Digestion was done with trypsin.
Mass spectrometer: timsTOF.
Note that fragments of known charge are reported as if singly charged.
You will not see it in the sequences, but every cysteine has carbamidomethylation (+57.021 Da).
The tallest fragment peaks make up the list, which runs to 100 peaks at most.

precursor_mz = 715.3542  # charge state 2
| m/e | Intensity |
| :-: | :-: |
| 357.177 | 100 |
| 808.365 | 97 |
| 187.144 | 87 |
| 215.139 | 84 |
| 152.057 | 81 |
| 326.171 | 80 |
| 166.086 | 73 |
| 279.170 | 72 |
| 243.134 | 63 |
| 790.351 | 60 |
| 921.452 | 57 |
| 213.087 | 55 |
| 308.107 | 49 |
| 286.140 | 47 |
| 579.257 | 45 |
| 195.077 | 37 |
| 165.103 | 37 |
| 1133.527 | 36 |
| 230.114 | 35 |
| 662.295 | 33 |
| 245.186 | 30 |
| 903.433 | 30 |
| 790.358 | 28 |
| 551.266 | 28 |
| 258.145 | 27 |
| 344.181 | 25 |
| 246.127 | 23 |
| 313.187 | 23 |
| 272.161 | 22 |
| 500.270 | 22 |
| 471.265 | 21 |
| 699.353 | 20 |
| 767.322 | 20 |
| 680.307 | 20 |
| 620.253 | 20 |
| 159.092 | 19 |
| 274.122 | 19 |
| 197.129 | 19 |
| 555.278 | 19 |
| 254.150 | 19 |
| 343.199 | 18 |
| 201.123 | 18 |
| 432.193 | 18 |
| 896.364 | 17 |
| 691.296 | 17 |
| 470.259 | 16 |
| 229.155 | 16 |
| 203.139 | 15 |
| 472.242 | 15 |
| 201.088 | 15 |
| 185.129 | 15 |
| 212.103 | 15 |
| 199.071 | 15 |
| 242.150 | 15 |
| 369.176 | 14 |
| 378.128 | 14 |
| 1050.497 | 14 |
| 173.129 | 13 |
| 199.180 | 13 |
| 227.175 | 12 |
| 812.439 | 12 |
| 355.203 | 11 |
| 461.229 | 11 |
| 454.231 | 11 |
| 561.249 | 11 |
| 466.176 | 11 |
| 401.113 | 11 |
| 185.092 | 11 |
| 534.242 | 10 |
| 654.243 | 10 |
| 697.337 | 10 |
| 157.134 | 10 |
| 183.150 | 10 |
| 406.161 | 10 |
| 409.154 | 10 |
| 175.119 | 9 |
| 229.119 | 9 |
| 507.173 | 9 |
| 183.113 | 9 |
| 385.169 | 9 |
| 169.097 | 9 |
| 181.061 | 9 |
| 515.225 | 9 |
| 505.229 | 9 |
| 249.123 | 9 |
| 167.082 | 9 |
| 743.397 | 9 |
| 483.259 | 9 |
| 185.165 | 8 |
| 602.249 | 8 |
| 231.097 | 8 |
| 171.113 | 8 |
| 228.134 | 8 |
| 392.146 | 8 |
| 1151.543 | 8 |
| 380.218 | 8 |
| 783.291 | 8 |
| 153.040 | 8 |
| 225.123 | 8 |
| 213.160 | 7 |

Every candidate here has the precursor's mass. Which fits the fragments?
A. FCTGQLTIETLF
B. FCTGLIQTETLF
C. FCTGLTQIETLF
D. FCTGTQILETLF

Best fit: C

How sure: 0.99
What each peak is: y1 (166.086), internal TGL-H2O (254.150), internal TGL (272.161), y2 (279.170), b2 (308.107), internal IET-H2O (326.171), internal LTQ (343.199), internal IET (344.181), y3 (380.218), b3 (409.154), internal CTGL (432.193), b4 (466.176), internal TQIE (472.242), a5 (551.266), b5-H2O (561.249), b5 (579.257), b6-H2O (662.295), b6 (680.307), b7-H2O (790.358), b7 (808.365), b8-H2O (903.433), b8 (921.452), b9 (1050.497), b10-H2O (1133.527), b10 (1151.543)